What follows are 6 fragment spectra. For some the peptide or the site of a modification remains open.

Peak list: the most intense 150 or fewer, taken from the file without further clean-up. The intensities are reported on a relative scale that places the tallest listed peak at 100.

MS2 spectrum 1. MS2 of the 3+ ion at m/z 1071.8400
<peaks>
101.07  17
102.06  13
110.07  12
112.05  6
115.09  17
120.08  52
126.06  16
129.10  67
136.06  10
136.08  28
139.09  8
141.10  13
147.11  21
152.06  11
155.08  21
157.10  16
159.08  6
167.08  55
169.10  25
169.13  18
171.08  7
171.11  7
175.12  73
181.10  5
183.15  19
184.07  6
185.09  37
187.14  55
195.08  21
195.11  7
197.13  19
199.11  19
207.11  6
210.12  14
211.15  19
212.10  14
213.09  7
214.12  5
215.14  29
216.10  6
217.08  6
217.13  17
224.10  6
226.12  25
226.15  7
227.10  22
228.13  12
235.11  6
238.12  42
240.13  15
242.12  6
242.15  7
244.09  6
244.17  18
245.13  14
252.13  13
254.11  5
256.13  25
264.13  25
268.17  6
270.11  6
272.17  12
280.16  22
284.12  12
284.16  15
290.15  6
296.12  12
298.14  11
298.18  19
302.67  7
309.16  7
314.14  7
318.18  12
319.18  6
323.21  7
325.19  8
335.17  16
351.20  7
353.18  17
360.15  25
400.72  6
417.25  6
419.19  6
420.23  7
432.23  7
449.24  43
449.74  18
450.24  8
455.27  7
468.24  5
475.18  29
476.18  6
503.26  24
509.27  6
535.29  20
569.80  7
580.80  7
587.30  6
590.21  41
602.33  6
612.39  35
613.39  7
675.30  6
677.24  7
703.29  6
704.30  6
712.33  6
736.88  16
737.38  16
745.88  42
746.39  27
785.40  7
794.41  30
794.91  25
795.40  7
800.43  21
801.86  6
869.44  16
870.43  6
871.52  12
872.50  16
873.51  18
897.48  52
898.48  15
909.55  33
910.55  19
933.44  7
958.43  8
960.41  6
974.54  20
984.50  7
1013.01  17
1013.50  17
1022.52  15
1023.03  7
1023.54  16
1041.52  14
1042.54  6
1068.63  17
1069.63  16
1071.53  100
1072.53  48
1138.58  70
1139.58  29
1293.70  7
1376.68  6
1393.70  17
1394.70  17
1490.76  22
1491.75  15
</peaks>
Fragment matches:
y1: 175.12
y11: 1138.58
a2: 187.14
immonium F: 120.08
y8: 897.48
y8²⁺: 449.24
int(ASP-H2O): 238.12
y15²⁺: 745.88
int(PFDDD): 590.21
y16²⁺: 794.41
b2: 215.14
y11 iso1: 1139.58
int(PFDD): 475.18
y15²⁺ iso1: 746.39
int(ASP): 256.13
y16²⁺ iso1: 794.91
int(PFD): 360.15
y4: 503.26
int(IPS-H2O): 280.16
y15: 1490.76
y7: 800.43
b2-H2O: 197.13
int(IPS): 298.18
y8²⁺ iso1: 449.74
y21-NH3²⁺: 1013.50
y21-H2O²⁺: 1013.01
y14 iso1: 1394.70
y14: 1393.70
int(ASPP): 353.18
y15-H2O²⁺: 736.88
y15-H2O²⁺ iso1: 737.38
y8 iso1: 898.48
b3-H2O: 284.16
y10: 1041.52
y4²⁺: 252.13
int(PPPGT): 450.24
y11²⁺: 569.80
y16-H2O²⁺: 785.40
y9: 984.50
y16²⁺ iso2: 795.40
y3²⁺: 195.11
int(PGS): 242.12
y2: 290.15
int(PPTVN): 509.27
b9-H3PO4: 960.41
int(PFDD) iso1: 476.18
y7²⁺: 400.72
y14-NH3: 1376.68
y5: 602.33
int(PGS-H2O): 224.10
y10 iso1: 1042.54
int(PFDDDI): 703.29
b5-H3PO4: 468.24
First choice: TLSS(ph)PFDDDIPSIASPPPGTPGSPPTVNVDR, probability 35% / TLS(ph)SPFDDDIPSIASPPPGTPGSPPTVNVDR, probability 30% / TLSSPFDDDIPSIAS(ph)PPPGTPGSPPTVNVDR, probability 15% / TLSSPFDDDIPS(ph)IASPPPGTPGSPPTVNVDR, probability 10%
The fragments leave the site open.
Protein: alpha-1,3-glucan synthase (NCU02478, Q7SG86); Protein positions: 1682-1712; Precursor neutral mass: 3212.498 Da

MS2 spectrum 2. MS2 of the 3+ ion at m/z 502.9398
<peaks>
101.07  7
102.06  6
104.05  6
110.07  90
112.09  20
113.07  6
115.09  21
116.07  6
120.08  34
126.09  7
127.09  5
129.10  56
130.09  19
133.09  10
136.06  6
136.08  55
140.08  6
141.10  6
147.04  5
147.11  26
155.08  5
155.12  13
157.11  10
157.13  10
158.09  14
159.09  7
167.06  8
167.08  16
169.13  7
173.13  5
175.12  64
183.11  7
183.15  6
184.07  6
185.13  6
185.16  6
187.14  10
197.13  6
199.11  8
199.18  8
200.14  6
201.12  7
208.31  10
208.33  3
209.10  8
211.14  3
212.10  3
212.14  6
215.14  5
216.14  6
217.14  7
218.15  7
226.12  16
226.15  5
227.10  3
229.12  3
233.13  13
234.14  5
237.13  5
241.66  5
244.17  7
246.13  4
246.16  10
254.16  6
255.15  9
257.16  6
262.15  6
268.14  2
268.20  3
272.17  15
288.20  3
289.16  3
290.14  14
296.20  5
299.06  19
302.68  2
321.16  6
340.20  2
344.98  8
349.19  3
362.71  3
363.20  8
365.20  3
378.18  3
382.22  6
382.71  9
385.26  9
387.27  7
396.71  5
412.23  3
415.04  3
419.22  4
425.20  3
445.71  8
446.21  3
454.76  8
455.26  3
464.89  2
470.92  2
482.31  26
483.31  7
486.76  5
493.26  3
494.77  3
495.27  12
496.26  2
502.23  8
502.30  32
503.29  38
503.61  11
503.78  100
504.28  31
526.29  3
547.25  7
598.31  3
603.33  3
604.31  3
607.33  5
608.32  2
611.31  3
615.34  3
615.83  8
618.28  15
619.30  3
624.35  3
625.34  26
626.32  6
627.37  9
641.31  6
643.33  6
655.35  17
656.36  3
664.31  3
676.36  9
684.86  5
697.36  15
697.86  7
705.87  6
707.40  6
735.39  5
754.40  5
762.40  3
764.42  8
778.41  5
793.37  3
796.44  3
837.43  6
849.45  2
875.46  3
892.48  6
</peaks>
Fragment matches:
y1: 175.12
b2-NH3²⁺: 120.08
y4: 482.31
immonium R-NH3: 112.09
b5²⁺: 272.17
y1-NH3: 158.09
y3: 385.26
y11²⁺: 626.32
y4²⁺: 241.66
b5-NH3: 526.29
b7-H2O: 793.37
y2: 288.20
b4-H2O: 412.23
First choice: RVSSIT(ph)STIPPLR, probability 25% / RVSSITS(ph)TIPPLR, probability 20% / RVSSITST(ph)IPPLR, probability 10% / LSVPVQRDPNEPR, probability 10%
Precursor neutral mass: 1505.798 Da

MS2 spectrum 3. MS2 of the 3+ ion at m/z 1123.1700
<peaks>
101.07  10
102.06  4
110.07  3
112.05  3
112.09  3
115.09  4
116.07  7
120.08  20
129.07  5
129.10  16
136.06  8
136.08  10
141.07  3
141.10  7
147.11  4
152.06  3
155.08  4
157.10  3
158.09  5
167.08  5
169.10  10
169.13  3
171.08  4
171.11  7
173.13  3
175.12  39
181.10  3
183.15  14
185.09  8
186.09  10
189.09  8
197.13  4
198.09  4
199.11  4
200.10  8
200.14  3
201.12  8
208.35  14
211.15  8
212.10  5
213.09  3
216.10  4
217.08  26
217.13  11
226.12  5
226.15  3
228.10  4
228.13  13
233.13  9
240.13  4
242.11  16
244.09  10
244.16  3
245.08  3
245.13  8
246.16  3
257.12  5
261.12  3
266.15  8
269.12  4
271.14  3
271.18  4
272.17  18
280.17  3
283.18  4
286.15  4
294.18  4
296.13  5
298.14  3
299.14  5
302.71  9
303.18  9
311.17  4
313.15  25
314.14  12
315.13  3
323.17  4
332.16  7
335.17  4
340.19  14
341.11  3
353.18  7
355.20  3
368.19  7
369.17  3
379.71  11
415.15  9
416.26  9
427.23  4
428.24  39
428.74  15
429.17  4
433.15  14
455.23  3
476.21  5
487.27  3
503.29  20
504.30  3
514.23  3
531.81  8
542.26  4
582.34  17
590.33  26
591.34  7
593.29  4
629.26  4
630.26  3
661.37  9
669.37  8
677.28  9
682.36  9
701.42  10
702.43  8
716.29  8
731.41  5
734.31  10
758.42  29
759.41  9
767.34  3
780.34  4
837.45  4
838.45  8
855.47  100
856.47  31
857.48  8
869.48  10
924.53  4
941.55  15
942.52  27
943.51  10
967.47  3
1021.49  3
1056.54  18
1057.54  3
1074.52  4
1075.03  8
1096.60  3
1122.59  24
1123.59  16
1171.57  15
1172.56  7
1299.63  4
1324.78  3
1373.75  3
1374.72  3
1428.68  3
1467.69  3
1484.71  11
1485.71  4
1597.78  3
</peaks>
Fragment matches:
y8: 855.47
y1: 175.12
y8²⁺: 428.24
y8 iso1: 856.47
y7: 758.42
b2: 217.08
y5: 590.33
y4: 503.29
immonium F: 120.08
y10: 1056.54
y11: 1171.57
y8²⁺ iso1: 428.74
b4: 433.15
int(LGG): 228.13
y7²⁺: 379.71
y15: 1484.71
int(PF-CO): 217.13
int(PA): 169.10
immonium Q: 101.07
int(GGA): 186.09
int(QD): 244.09
b7: 734.31
y2: 303.18
b4-H2O: 415.15
y6: 661.37
b6: 677.28
y3: 416.26
int(AQ): 200.10
int(PF): 245.13
int(PPA): 266.15
b7-H2O: 716.29
int(SP): 185.09
y8-NH3: 838.45
y8 iso2: 857.48
a2: 189.09
int(SL): 201.12
int(SPPA): 353.18
int(PA-CO): 141.10
int(LG): 171.11
y11 iso1: 1172.56
y5 iso1: 591.34
y1-NH3: 158.09
int(SP-H2O): 167.08
int(GA): 129.07
int(GAQ): 257.12
int(NSP): 299.14
y12: 1299.63
y2-NH3: 286.15
y8-H2O: 837.45
int(GP): 155.08
int(GSA): 216.10
int(AQDN): 429.17
y15 iso1: 1485.71
int(GSA-H2O): 198.09
int(DP): 213.09
y15-NH3: 1467.69
int(SL-CO): 173.13
int(PFGPD): 514.23
immonium R-NH3: 112.09
y10 iso1: 1057.54
y4 iso1: 504.30
int(SP-CO): 157.10
First choice: TDTDPFGPDDS(ph)LTGSAILGGAQDNSPPASSLQR, probability 50% / TDTDPFGPDDSLTGS(ph)AILGGAQDNSPPASSLQR, probability 25% / TDTDPFGPDDSLT(ph)GSAILGGAQDNSPPASSLQR, probability 25%
The fragments leave the site open.
Protein: GYF domain-containing protein (NCU09657, Q7S266); Protein positions: 400-432; Precursor neutral mass: 3366.488 Da

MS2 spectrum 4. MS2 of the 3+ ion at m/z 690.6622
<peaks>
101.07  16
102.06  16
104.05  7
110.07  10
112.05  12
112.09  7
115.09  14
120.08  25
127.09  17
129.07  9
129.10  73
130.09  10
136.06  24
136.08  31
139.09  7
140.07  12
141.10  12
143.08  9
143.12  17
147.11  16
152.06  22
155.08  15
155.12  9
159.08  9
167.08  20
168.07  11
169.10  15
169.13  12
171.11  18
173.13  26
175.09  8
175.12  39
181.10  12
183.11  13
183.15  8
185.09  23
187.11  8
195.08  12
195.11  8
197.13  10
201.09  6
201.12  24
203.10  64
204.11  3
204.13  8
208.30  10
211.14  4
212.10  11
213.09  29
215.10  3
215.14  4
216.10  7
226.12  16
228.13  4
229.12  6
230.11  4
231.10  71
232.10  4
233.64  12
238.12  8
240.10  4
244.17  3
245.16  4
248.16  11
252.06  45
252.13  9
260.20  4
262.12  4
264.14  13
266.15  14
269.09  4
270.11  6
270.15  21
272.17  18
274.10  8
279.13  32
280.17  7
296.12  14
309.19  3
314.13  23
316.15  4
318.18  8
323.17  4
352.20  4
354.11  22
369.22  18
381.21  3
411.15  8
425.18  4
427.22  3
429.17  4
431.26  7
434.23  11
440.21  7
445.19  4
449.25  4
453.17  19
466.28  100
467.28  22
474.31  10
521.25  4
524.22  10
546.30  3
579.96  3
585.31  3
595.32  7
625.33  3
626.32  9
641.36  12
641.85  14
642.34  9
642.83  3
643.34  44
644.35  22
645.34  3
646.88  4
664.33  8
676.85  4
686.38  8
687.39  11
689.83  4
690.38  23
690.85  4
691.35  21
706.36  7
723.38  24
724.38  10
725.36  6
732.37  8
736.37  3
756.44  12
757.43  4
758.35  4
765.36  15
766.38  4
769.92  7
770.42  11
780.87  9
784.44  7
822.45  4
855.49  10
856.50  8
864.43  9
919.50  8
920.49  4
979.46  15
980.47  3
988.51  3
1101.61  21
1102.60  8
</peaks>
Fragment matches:
y4: 466.28
b2: 231.10
a2: 203.10
y1: 175.12
b2-H2O: 213.09
y6: 723.38
int(PDT): 314.13
y4 iso1: 467.28
y10-H3PO4: 1101.61
y3: 369.22
y2: 272.17
immonium Q: 101.07
immonium E: 102.06
int(PDT-H2O): 296.12
y4²⁺: 233.64
y8: 919.50
y10-H3PO4 iso1: 1102.60
immonium R-NH3: 112.09
y5: 595.32
y6-NH3: 706.36
b2 iso1: 232.10
y4-NH3: 449.25
b4: 445.19
y7: 822.45
y3-NH3: 352.20
a2 iso1: 204.11
y9-H3PO4: 988.51
First choice: TEVDPDTIIS(ph)PVQEPPPR, probability 98%
Mods: phosphorylation on S10; Matched intensity: 29%; Protein: C2H2-type domain-containing protein (NCU09252, Q7SF58); Protein positions: 922-939; Precursor neutral mass: 2068.965 Da

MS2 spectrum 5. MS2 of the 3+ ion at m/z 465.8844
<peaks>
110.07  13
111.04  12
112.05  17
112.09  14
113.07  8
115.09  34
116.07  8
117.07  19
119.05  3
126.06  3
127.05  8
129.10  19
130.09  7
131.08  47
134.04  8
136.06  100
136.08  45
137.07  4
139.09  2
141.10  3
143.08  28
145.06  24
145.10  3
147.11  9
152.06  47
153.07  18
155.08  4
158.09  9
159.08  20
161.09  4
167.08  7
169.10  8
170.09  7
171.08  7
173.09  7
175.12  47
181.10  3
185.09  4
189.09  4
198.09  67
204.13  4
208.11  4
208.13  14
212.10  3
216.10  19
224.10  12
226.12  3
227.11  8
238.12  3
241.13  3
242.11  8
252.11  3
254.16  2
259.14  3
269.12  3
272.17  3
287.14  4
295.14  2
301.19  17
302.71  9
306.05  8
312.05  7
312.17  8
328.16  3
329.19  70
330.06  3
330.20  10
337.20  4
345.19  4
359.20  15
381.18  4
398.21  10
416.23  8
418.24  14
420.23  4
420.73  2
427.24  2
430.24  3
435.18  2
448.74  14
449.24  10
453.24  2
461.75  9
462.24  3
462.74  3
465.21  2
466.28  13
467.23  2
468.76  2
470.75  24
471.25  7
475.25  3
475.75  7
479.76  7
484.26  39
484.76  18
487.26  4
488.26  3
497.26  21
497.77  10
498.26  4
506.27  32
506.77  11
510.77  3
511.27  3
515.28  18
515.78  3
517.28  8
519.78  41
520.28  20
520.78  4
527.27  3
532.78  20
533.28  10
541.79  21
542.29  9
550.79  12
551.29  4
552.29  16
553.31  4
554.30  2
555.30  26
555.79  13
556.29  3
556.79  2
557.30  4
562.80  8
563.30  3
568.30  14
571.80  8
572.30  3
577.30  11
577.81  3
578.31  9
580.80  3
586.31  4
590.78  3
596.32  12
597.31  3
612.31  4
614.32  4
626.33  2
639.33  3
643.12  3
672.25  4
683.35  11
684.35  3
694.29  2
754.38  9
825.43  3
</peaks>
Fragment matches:
y3: 329.19
b3-H2O: 198.09
y1: 175.12
y10-H3PO4²⁺: 506.27
b2: 145.06
y9-H3PO4²⁺: 470.75
y11-H3PO4²⁺: 541.79
a2: 117.07
b3: 216.10
immonium R-NH3: 112.09
y6-H2O: 596.32
int(SPG-H2O): 224.10
y12-H3PO4²⁺: 577.30
y10-H3PO4²⁺ iso1: 506.77
y4-H2O: 398.21
y3 iso1: 330.20
y11-H3PO4²⁺ iso1: 542.29
y1-NH3: 158.09
b2-H2O: 127.05
y4: 416.23
y3-NH3: 312.17
int(SPG): 242.11
y8-H3PO4²⁺: 420.23
y6: 614.32
b4: 287.14
y12-H3PO4²⁺ iso1: 577.81
b4-H2O: 269.12
y5²⁺: 259.14
y11²⁺: 590.78
y8-H3PO4²⁺ iso1: 420.73
First choice: GSAAATS(ph)RPTSPGR, probability 70% / GSAAATSRPTS(ph)PGR, probability 10% / GSAAATSRPT(ph)SPGR, probability 10% / GSAAAT(ph)SRPTSPGR, probability 10%
The fragments leave the site open.
Protein: Glycogenin (gnn, V5ILS6); Protein positions: 468-481; Precursor neutral mass: 1394.631 Da

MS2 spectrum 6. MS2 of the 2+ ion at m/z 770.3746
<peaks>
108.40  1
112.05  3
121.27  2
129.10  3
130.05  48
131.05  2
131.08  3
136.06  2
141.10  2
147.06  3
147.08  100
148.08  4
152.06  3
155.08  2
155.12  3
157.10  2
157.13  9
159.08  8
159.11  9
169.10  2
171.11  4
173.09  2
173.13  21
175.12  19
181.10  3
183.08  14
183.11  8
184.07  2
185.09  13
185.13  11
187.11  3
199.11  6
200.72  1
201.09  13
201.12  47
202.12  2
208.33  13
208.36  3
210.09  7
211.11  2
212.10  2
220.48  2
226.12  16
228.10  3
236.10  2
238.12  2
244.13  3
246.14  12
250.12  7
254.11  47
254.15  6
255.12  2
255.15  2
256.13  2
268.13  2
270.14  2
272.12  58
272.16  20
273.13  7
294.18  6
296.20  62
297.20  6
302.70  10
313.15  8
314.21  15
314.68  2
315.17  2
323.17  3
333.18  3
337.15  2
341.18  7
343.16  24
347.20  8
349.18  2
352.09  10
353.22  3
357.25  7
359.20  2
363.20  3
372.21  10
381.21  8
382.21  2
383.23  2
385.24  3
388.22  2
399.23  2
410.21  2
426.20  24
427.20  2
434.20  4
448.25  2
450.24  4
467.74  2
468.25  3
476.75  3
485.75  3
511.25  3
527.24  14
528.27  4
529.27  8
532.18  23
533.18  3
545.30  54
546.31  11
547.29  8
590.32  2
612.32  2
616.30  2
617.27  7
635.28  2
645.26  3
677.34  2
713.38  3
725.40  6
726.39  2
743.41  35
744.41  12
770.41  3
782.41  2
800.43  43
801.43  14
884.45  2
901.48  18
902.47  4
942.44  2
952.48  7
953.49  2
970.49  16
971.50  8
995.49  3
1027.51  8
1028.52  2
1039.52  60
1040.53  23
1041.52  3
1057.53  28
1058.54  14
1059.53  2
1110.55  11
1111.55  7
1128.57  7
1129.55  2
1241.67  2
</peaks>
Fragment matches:
b3-H2O: 296.20
y5: 545.30
b2: 201.12
y8: 800.43
y7: 743.41
y11-H3PO4: 1057.53
a2: 173.13
int(SLA): 272.16
y1: 175.12
y9: 901.48
y10-H3PO4: 970.49
b3: 314.21
y8 iso1: 801.43
y7 iso1: 744.41
y5 iso1: 546.31
y7²⁺: 372.21
b2-H2O: 183.11
y10-H3PO4 iso1: 971.50
y11-H3PO4²⁺: 529.27
y3: 347.20
a4: 357.25
y12-H3PO4: 1128.57
b3-H2O iso1: 297.20
y7-H2O: 725.40
y5-NH3: 528.27
b4: 385.24
y7-H2O²⁺: 363.20
y10-H3PO4²⁺: 485.75
int(TGP): 256.13
y4: 448.25
int(SLAS): 359.20
b2 iso1: 202.12
y8-H2O: 782.41
int(TGP-H2O): 238.12
y9-NH3: 884.45
First choice: LSLASS(ph)TGPTPTTAR, probability 80% / LSLAS(ph)STGPTPTTAR, probability 15%
The fragments leave the site open.
Protein: ELK domain-containing protein (NCU04826, Q7S6K9); Protein positions: 272-286; Precursor neutral mass: 1538.735 Da

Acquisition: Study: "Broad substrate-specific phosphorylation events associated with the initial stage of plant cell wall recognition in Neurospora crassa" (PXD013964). The origin of the sample is Neurospora crassa. Proteins were digested with trypsin. Spectra from Q Exactive.